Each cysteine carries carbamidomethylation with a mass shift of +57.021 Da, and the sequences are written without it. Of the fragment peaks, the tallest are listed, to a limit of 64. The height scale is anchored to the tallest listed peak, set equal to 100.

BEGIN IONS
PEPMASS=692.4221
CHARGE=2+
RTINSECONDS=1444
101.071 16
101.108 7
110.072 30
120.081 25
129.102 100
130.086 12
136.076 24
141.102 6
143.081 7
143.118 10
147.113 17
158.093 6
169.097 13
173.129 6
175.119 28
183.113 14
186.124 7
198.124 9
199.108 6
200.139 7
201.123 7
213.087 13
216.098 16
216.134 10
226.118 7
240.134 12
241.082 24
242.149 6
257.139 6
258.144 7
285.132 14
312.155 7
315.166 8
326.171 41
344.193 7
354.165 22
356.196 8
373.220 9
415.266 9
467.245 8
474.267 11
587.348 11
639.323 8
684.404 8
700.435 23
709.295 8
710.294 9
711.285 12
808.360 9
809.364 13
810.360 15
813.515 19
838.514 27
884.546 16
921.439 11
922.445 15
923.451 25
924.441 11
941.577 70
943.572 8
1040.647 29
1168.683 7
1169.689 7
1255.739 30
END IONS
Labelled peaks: y_1 +R = 175.119, y_3 +PT = 373.220, y_4 +T = 474.267, y_5 +I = 587.348, y_6 +I = 700.435, y_7 +I = 813.515, y_9 +GA = 941.577, y_10 +V = 1040.647, y_12 +SQ = 1255.739, b_2 +KS = 216.134, b_3 +Q = 344.193, b_7 = 684.404, y_1-NH3 = 158.093, y_3-NH3 = 356.196, b_2-H2O = 198.124, b_2-NH3 = 199.108, a_1 = 101.108, internal-GAI = 242.149, internal-SQV = 315.166, imm Q = 101.071
Match: KSQVGAIIITPTR (0.99)
Chemical formula: C61H110N18O18
Monoisotopic mass: 1382.8245 Da
Mass error: +3.7 ppm
Intensity explained: 32%
Protein match: ATP-dependent RNA helicase DDX55 (DDX55, Q8NHQ9)
Protein's organism: Homo sapiens
Precursor neutral mass: 1382.830 Da
Stretches of unproven order: G5-A6, P11-T12

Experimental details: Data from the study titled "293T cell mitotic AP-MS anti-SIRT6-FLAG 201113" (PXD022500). Sample from Homo sapiens. Sample conditions: strain: HEK293T; material: cells; treatment: paclitaxel (mitotic arrest); time: mitosis; medium: DMEM with 10% fetal bovine serum; extract: anti-FLAG immunoprecipitation, in-gel digest. Protease: trypsin. Spectra from Q Exactive HF, fragmentation method HCD.